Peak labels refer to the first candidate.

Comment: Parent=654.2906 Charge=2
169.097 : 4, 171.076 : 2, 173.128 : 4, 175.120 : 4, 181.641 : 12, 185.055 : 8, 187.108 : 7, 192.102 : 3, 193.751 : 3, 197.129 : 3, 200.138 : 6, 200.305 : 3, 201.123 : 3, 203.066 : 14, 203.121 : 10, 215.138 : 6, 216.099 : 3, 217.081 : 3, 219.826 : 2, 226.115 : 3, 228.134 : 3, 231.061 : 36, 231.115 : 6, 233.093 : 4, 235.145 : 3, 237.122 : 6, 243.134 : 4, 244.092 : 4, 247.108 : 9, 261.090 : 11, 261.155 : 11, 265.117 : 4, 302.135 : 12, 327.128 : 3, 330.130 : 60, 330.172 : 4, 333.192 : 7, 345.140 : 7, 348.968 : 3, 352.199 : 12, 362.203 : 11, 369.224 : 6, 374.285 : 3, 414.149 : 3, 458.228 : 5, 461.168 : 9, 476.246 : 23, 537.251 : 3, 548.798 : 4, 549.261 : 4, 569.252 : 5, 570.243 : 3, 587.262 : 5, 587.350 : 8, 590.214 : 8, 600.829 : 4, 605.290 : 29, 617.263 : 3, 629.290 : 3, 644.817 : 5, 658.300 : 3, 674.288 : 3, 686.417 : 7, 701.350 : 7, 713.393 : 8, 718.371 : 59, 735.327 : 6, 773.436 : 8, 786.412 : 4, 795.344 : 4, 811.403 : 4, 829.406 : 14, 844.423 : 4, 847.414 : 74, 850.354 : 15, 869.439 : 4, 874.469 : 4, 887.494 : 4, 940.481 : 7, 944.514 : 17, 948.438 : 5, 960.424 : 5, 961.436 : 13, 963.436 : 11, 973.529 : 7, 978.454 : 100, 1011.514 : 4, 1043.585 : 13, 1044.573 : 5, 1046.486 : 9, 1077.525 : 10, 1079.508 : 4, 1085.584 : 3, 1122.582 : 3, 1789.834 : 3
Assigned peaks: a2 = 203.066, internal VM-28 = 203.121, internal EL-28 = 215.138, internal NT = 216.099, b2 = 231.061, internal VM = 231.115, internal ME-28 = 233.093, internal EL = 243.134, internal EN = 244.092, internal ME = 261.090, y2 = 261.155, a3 = 302.135, internal ENT-18 = 327.128, b3 = 330.130, internal ENT = 345.140, y3 = 362.203, internal LENT = 458.228, b4 = 461.168, y4 = 476.246, b5 = 590.214, y5 = 605.290, y6-17 = 701.350, y6 = 718.371, y7-18 = 829.406, y7 = 847.414, y8-17 = 961.436, y8 = 978.454, y9 = 1077.525
Leading candidate: DDVMELENTNK
Assignment confidence: 99%
Mods: none; Chemical formula: C52H86N14O23S; Calculated monoisotopic mass: 1306.5711 Da; Precursor mass error: -3.4 ppm; Matched intensity: 61%; Bond coverage: 8 of 10; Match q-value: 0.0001; From protein: Low-affinity phosphate transporter PHO91 (PHO91, P27514); Residues whose order the peaks leave open: N10-K11
Probably co-isolated: YTVGNSVAGLQAK (2+, m/z 654.35): b2 = 265.117, y6 = 587.350, y7 = 686.417, y9 = 887.494, y10 = 944.514, y11 = 1043.585

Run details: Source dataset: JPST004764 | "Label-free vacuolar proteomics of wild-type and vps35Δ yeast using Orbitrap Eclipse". Species of origin: Saccharomyces cerevisiae. Sample details: strain: BY4741; material: isolated vacuoles; genotype: vps35 deletion; time: stationary phase. Proteins were proteolysed with trypsin. The mass spectrometer used was Orbitrap Eclipse, with HCD as the fragmentation method.